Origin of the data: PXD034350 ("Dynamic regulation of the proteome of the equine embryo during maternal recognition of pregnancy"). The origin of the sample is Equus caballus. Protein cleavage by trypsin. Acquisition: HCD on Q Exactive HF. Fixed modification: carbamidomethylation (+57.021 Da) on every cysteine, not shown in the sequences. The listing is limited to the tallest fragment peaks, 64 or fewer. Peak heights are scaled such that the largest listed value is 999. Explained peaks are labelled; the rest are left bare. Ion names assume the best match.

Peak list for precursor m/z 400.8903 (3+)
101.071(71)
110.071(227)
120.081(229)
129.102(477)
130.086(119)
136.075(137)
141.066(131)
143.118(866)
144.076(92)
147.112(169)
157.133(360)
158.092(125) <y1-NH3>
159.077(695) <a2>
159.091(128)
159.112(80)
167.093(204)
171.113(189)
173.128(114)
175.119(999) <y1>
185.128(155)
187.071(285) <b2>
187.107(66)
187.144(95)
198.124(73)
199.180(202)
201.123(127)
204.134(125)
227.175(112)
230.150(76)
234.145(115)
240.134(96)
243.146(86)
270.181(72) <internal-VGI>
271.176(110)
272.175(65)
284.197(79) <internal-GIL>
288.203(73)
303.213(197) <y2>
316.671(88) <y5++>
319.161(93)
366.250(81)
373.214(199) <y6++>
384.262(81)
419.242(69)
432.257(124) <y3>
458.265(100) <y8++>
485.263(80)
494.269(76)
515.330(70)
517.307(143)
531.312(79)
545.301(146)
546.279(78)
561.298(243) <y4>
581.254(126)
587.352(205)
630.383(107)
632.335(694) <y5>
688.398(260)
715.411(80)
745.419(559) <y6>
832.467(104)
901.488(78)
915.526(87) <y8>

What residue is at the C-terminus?
The residue is arginine (R).

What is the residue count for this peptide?
11 amino acid residues.

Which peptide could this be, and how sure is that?
DAVGILAEEKR
ID confidence: almost certain, 99%
Could also be: nothing close

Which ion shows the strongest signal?
The peak at m/z 175.119 is the ion y1, which here means the last residue (R), charge 1+.

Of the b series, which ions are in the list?
b2.

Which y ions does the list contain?
y1, y2, y3, y4, y5, y6 and y8.